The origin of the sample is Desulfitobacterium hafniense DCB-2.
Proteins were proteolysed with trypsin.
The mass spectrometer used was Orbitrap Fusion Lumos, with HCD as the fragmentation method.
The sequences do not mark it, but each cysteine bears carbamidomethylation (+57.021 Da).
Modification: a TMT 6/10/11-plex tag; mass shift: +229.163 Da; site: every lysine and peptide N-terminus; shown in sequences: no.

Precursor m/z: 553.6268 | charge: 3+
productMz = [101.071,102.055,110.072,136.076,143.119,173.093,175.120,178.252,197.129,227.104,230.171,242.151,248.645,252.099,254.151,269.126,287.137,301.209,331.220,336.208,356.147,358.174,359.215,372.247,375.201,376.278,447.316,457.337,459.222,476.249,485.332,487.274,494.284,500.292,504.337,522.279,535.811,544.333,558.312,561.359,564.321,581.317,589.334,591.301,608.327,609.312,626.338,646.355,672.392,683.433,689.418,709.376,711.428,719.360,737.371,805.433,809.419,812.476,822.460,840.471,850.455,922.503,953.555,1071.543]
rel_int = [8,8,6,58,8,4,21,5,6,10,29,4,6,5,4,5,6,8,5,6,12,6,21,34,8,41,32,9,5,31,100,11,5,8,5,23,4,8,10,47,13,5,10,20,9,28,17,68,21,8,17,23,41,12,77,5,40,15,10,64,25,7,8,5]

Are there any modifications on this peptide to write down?
None.

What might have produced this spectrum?
EYSQLYGITAER (prob. 99%)

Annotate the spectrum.
101.071 imm Q | 102.055 imm E | 136.076 imm Y | 173.093 internal-TA | 175.120 y1 | 230.171 tag ion | 242.151 internal-QL | 287.137 y2-NH3 | 331.220 a1 | 358.174 y3-NH3 | 359.215 b1 | 375.201 y3 | 459.222 y4-NH3 | 476.249 y4 | 494.284 a2 | 522.279 b2 | 581.317 a3 | 589.334 y5 | 591.301 b3-H2O | 609.312 b3 | 646.355 y6 | 709.376 a4 | 719.360 b4-H2O | 737.371 b4 | 809.419 y7 | 822.460 a5 | 850.455 b5 | 922.503 y8

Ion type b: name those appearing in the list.
b1, b2, b3, b4 and b5.

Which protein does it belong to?
Aspartate carbamoyltransferase catalytic subunit (pyrB, B8FT13), residues 239 to 250.

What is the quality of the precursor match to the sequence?
The calculated value is m/z 553.6244, and the resulting error is +4.3 ppm.

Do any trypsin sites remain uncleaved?
Zero missed sites.